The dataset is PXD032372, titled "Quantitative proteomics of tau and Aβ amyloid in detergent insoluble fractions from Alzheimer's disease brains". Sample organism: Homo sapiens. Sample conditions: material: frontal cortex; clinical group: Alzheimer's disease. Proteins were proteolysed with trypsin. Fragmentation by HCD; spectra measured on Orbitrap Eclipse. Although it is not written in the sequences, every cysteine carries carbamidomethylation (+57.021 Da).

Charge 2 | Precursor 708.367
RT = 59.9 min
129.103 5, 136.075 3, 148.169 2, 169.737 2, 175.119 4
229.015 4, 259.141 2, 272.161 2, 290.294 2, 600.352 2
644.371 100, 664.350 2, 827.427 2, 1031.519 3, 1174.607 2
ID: KQQEEEAERLR
Chance of being right: 85%
Chemical formula: C57H98N20O22
Matched intensity: 78%
Backbone bonds with an ion: 3 of 10
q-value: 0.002
Organism: Homo sapiens
Fragment ions:
175.119	y_1
644.371	y_5
1031.519	y_8